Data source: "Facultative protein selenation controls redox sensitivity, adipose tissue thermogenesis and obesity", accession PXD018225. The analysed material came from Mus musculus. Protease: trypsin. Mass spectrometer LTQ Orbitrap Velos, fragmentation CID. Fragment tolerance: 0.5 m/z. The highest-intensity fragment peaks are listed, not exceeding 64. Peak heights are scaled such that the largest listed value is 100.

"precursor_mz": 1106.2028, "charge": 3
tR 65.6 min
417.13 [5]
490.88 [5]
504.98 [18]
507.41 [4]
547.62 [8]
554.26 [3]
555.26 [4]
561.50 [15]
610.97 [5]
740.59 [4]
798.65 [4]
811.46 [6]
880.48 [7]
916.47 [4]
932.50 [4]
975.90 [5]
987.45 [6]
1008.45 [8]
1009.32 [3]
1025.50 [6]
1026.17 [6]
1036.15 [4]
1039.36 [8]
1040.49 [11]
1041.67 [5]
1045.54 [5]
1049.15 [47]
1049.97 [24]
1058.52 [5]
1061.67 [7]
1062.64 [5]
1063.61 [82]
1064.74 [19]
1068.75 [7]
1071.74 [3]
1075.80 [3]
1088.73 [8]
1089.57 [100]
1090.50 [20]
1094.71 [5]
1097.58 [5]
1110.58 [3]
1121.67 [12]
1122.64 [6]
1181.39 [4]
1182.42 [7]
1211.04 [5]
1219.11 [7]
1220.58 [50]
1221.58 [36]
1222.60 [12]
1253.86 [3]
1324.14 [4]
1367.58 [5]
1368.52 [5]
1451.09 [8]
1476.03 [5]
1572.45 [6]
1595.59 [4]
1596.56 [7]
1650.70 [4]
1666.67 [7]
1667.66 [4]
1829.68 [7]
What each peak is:
417.13: y4
554.26: y5 +H
811.46: y8 +ASV
1039.36: y9 +C[+125.0477]
1110.58: y10 +A
1181.39: y11 +A
1367.58: y13 +GE
1595.59: y14 +C[+125.0477]
1666.67: y15 +A
1829.68: y16 +Y
1049.15: y19²⁺ +PGL
1219.11: y22²⁺ +QIV
880.48: b6
1008.45: b7 +Q
504.98: b7²⁺
1121.67: b8 +I
561.50: b8²⁺
1220.58: b9 +V
1650.70: b13
1451.09: b24²⁺
1089.57: y20-H2O²⁺
1009.32: b7 M+1
1122.64: b8 M+1
1221.58: b9 M+1
1667.66: y15 M+1
Top candidate: [+229.1629]-HVNGQDQIVPGLYAC[+125.0477]GEAAC[+125.0477]ASVHGANR - almost certain, 99%
Mods: a TMT 6/10/11-plex tag on the N-terminus, N-ethylmaleimide on C15 and N-ethylmaleimide on C20; Molecular formula: C138[13C]4H219N42[15N]O45S2; Calculated mass: 3315.5716 Da; Bond coverage: 14 of 27; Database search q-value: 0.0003; Protein: Succinate dehydrogenase [ubiquinone] flavoprotein subunit, mitochondrial (Sdha, Q8K2B3); Taxon: Mus musculus; Neutral mass: 3315.587 Da